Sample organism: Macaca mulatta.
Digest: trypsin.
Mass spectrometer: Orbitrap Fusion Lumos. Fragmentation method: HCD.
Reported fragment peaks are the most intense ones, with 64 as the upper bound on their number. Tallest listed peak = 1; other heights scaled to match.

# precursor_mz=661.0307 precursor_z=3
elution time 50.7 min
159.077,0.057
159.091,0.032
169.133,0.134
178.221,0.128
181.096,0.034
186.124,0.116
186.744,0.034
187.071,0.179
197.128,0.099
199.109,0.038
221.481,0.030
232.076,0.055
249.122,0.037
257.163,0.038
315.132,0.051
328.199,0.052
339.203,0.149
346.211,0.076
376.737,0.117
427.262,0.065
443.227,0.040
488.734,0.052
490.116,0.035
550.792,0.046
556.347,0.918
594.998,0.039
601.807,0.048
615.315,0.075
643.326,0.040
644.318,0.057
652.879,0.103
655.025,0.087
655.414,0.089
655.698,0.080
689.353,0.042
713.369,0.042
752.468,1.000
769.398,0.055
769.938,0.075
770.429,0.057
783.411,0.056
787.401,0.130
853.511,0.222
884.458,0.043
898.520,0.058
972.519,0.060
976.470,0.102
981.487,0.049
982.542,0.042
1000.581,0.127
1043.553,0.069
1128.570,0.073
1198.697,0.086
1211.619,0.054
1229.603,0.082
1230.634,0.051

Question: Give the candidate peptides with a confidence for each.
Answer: AN[Deamidated]AGKPKDPTFTPVPIQAK
Conf.: 98%
Other candidates: none close

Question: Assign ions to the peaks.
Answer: {"y7": 752.468, "y5": 556.347, "y8": 853.511, "b2": 187.071, "internal-PIQ": 339.203, "internal-PV-CO": 169.133, "y9": 1000.581, "y7^2+": 376.737, "internal-GK": 186.124, "internal-PV": 197.128, "y6": 655.414, "prec-H2O^3+": 655.025, "y11": 1198.697, "b12": 1229.603, "y3": 346.211, "b12^2+": 615.315, "y14^2+": 769.938, "b11": 1128.570, "y8^2+": 427.262, "a2": 159.077, "b8": 783.411, "b12-H2O": 1211.619, "y3-H2O": 328.199, "b4": 315.132, "b10": 981.487, "b14^2+": 713.369, "b5": 443.227, "internal-PT": 199.109, "internal-AGK": 257.163, "internal-TF": 249.122, "internal-PT-H2O": 181.096}